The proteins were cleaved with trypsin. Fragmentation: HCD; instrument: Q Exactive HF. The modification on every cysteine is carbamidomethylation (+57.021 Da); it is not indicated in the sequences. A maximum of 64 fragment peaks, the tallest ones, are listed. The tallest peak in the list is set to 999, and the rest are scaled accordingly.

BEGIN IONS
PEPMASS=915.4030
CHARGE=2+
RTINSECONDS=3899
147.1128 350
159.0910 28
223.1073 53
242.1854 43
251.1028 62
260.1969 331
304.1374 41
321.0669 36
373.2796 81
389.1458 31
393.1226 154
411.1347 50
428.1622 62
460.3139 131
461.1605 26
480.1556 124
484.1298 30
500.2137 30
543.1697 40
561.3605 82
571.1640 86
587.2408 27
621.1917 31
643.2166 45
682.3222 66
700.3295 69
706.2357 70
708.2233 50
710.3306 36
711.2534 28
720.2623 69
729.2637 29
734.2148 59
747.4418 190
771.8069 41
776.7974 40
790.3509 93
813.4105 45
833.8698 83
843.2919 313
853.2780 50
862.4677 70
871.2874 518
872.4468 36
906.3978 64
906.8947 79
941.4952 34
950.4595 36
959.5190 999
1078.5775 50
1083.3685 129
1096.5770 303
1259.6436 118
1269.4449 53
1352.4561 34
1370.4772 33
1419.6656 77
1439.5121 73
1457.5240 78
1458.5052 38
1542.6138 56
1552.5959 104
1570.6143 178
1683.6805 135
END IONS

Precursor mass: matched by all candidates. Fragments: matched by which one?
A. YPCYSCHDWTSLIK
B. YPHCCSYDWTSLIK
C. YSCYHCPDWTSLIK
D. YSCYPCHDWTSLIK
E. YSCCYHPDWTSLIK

Answer: E, YSCCYHPDWTSLIK. Looking at matched b and y ions, we get 15 for A, 15 for B, 23 for C, 20 for D and 25 for E.

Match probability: 99%
Assignments: 959.52 y(8), 871.29 b(6), 147.11 y(1), 260.20 y(2), 843.29 a(6), 1096.58 y(9), 747.44 y(6), 1570.61 b(12), 393.12 b(3)-H2O, 1683.68 b(13), 460.31 y(4), 1083.37 b(8), 1259.64 y(10), 1552.60 b(12)-H2O, 790.35 y(12)++, 571.16 b(4), 833.87 y(13)++, 561.36 y(5), 373.28 y(3), 906.89 precursor-NH3++, 1457.52 b(11), 1419.67 y(11), 1439.51 b(11)-H2O, 862.47 y(7), 720.26 b(11)-H2O++, 700.33 int(PDWTSL), 906.40 precursor-H2O++, 251.10 b(2), 1542.61 a(12), 223.11 a(2), 1269.44 b(9), 1078.58 y(9)-H2O, 853.28 b(6)-H2O, 411.13 b(3), 242.19 y(2)-H2O, 543.17 a(4), 776.80 b(12)-H2O++, 321.07 int(CC), 710.33 y(11)++, 1370.48 b(10), 621.19 int(CCYH), 484.13 int(CCY), 500.21 int(PDWT), 729.26 b(11)++, 159.09 imm W, 461.16 int(CYH)